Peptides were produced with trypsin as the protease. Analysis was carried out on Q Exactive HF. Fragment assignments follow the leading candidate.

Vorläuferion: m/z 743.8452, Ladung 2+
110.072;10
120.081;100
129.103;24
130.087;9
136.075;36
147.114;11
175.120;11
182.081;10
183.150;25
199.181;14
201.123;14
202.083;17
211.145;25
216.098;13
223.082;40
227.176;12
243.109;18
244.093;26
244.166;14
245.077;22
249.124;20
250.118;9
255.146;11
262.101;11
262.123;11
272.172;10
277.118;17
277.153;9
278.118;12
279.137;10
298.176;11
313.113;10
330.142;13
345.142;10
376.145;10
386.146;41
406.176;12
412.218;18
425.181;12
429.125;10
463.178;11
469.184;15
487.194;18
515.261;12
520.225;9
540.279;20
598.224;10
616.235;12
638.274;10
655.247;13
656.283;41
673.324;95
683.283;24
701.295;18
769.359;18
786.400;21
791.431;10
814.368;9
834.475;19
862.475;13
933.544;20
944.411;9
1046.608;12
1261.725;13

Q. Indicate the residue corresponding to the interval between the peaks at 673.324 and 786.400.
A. Peak-to-peak difference 113.076; matches leucine or isoleucine (L/I), residue mass 113.084.

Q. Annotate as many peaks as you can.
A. imm. F at 120.081; imm. Y at 136.075; internal LP-CO at 183.150; internal LS at 201.123; internal SN at 202.083; internal LP at 211.145; internal NQ at 243.109; y2-H2O at 244.093; y2-NH3 at 245.077; a2 at 249.124; y2 at 262.101; b2 at 277.118; internal YL at 277.153; internal PLS at 298.176; internal SNQ at 330.142; y3 at 376.145; b3-H2O at 406.176; internal PLSN at 412.218; internal FNY at 425.181; y4 at 463.178; b4-H2O at 520.225; internal PLSNQ at 540.279; y6-NH3 at 656.283; y6 at 673.324; b5-H2O at 683.283; b5 at 701.295; y7-NH3 at 769.359; y7 at 786.400; b6 at 814.368

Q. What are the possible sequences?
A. EFFNYLPLSNQD - 99%

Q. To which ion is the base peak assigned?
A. The peak at m/z 120.081 belongs to imm. F, i.e. the immonium ion of phenylalanine.

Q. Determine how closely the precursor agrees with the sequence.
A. Referenced to the computed m/z of 743.8461, the error is -1.2 ppm.